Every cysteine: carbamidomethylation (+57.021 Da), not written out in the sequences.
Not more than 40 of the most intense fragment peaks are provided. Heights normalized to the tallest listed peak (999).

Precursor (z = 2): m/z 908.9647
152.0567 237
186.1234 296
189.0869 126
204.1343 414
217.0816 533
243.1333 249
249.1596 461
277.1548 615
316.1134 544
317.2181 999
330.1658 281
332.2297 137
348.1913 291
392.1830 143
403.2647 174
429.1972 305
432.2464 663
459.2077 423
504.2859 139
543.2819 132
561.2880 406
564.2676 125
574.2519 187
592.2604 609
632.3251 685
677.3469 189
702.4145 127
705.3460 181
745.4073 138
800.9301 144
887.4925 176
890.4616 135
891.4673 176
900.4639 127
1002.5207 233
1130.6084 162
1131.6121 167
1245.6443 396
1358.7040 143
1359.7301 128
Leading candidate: SELEIDKDNAGELAGKK
How sure: 95%
Calculated mass: 1815.9214 Da; Mass error: -3.6 ppm; Intensity explained: 26%; From protein: Taurine ABC transporter, periplasmic taurine-binding protein (tauA, Q5LVM6); Taxon: Ruegeria pomeroyi; Residues whose order the peaks leave open: S1-E2, N9-A10, G11-L13, G15-K17
Assignments: b2 at 217.0816 | b4 at 459.2077 | y12 at 1245.6443 | b3 at 330.1658 | y10 at 1002.5207 | y9 at 887.4925 | y4 at 403.2647 | y11 13C at 1131.6121 | y11 at 1130.6084 | y15++ at 800.9301 | y3 at 332.2297 | y7 at 702.4145 | a2 at 189.0869

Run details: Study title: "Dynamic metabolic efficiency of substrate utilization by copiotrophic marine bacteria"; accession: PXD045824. The study's record names Alteromonas macleodii and Ruegeria pomeroyi DSS-3. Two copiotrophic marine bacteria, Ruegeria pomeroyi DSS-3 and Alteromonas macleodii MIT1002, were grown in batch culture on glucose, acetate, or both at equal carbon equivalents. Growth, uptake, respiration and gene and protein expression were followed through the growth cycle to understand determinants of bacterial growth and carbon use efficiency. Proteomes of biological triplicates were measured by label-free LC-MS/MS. Sample details: strain: DSS-3; material: cells; medium: glucose + acetate. The protein sample was treated with trypsin for digestion. Spectra were acquired on Orbitrap Fusion.